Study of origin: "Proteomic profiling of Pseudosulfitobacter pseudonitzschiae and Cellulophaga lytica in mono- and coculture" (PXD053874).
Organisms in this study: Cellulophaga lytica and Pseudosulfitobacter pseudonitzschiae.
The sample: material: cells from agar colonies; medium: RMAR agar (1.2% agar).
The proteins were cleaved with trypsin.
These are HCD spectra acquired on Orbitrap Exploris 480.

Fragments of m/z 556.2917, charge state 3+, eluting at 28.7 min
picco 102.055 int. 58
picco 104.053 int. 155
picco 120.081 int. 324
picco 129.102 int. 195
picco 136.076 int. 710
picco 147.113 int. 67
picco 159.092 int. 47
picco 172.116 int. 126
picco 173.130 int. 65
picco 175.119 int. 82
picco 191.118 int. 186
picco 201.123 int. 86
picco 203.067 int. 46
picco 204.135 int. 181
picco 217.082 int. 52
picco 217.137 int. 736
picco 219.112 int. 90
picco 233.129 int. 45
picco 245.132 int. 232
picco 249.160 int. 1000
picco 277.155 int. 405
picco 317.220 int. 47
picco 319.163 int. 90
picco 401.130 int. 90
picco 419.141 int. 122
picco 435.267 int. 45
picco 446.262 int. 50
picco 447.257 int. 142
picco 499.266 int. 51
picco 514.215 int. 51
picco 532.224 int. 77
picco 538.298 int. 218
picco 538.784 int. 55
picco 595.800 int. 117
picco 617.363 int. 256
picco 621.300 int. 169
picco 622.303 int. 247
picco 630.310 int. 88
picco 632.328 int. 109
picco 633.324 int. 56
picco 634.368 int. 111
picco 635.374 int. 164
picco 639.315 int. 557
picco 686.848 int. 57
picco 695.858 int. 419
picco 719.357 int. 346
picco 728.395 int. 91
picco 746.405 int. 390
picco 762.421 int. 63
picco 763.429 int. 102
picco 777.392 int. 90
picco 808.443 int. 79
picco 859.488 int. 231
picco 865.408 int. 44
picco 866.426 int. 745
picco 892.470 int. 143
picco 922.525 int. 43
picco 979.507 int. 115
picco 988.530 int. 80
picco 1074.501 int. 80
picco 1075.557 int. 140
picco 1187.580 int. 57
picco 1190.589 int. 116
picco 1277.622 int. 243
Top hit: LYISDSEIEGLKDGK
Confidence in the match: confident
Not ruled out: none
PTMs: none; Molecular formula: C73H119N17O27; Monoisotopic mass: 1665.8461 Da; Precursor error: +4.3 ppm; Share of listed intensity explained: 53%; Source protein: Uncharacterized protein (Celly_3073, F0RDE8); Location: 203-217; Species: Cellulophaga lytica; Precursor neutral mass: 1665.853 Da; Order taken from the database: G10-L11
Ion assignments:
picco 102.055 int. 58 "immonium E"
picco 104.053 int. 155 "none"
picco 120.081 int. 324 "none"
picco 129.102 int. 195 "y1-H2O"
picco 136.076 int. 710 "immonium Y"
picco 147.113 int. 67 "y1"
picco 159.092 int. 47 "none"
picco 172.116 int. 126 "none"
picco 173.130 int. 65 "int IS-CO"
picco 175.119 int. 82 "none"
picco 191.118 int. 186 "none"
picco 201.123 int. 86 "int IS"
picco 203.067 int. 46 "int SD"
picco 204.135 int. 181 "y2"
picco 217.082 int. 52 "int SE"
picco 217.137 int. 736 "none"
picco 219.112 int. 90 "none"
picco 233.129 int. 45 "none"
picco 245.132 int. 232 "none"
picco 249.160 int. 1000 "a2"
picco 277.155 int. 405 "b2"
picco 317.220 int. 47 "none"
picco 319.163 int. 90 "y3"
picco 401.130 int. 90 "none"
picco 419.141 int. 122 "int SDSE"
picco 435.267 int. 45 "none"
picco 446.262 int. 50 "none"
picco 447.257 int. 142 "y4"
picco 499.266 int. 51 "none"
picco 514.215 int. 51 "none"
picco 532.224 int. 77 "none"
picco 538.298 int. 218 "none"
picco 538.784 int. 55 "none"
picco 595.800 int. 117 "y11++"
picco 617.363 int. 256 "y6"
picco 621.300 int. 169 "none"
picco 622.303 int. 247 "none"
picco 630.310 int. 88 "y12-H2O++"
picco 632.328 int. 109 "none"
picco 633.324 int. 56 "none"
picco 634.368 int. 111 "none"
picco 635.374 int. 164 "none"
picco 639.315 int. 557 "y12++"
picco 686.848 int. 57 "y13-H2O++"
picco 695.858 int. 419 "y13++"
picco 719.357 int. 346 "none"
picco 728.395 int. 91 "y7-H2O"
picco 746.405 int. 390 "y7"
picco 762.421 int. 63 "none"
picco 763.429 int. 102 "none"
picco 777.392 int. 90 "y14++"
picco 808.443 int. 79 "none"
picco 859.488 int. 231 "y8"
picco 865.408 int. 44 "none"
picco 866.426 int. 745 "none"
picco 892.470 int. 143 "none"
picco 922.525 int. 43 "none"
picco 979.507 int. 115 "none"
picco 988.530 int. 80 "y9"
picco 1074.501 int. 80 "none"
picco 1075.557 int. 140 "y10"
picco 1187.580 int. 57 "none"
picco 1190.589 int. 116 "y11"
picco 1277.622 int. 243 "y12"